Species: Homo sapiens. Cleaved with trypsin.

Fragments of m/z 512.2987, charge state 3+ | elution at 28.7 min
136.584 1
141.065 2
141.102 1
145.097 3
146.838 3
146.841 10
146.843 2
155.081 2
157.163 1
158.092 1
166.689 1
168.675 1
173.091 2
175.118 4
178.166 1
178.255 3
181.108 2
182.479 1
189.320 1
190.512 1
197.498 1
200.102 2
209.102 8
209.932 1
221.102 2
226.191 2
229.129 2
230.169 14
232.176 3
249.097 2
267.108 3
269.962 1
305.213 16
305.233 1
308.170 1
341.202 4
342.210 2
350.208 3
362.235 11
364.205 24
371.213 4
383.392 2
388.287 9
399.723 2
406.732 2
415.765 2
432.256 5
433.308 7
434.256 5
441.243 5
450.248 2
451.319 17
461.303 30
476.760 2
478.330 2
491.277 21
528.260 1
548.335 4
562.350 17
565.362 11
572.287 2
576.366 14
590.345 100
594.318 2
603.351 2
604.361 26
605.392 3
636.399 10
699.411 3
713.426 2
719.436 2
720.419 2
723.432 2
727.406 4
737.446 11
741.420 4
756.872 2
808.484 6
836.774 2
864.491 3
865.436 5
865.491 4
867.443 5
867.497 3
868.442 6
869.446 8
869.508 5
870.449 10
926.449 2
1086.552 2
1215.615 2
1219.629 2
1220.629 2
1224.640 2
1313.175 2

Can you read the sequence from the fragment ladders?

The precursor is at m/z 512.2987, its charge is 3+, and its neutral mass is 1533.874 Da.

y series (read from the C-terminus; start 19.018, water plus a proton):
y1 451.319: +432.301 = K(+304.21)
y2 565.362: +114.043 = N
y3 636.399: +71.037 = A
y4 737.446: +101.047 = T
y5 808.484: +71.038 = A
Between the last y ion and the whole peptide (MH+): 726.40 = an unresolved gap

b series from the N-terminal end, starting value H+ (1.007):
b1 362.235: +361.228 = G with the terminal +304.21
b2 461.303: +99.068 = V
b3 590.345: +129.042 = E
b4 727.406: +137.061 = H

Matched peptide: [+304.2071]-GVEHATANK[+304.2071]. Calculated mass: 1533.876 Da.

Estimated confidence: high, 99%
Peaks accounted for: 145.097 int(AT-28); 155.081 int(AT-18); 173.091 int(AT); 181.108 int(HA-28); 209.102 int(HA); 249.097 int(EH-18); 267.108 int(EH); 305.213 cleaved tag; 362.235 b1; 364.205 b4^2; 399.723 b5^2; 433.308 a2; 441.243 b6-18^2; 450.248 b6^2; 451.319 y1; 461.303 b2; 476.760 b7-18^2; 548.335 y2-17; 562.350 a3; 565.362 y2; 590.345 b3; 636.399 y3; 699.411 a4; 719.436 y4-18; 720.419 y4-17; 727.406 b4; 737.446 y4; 808.484 y5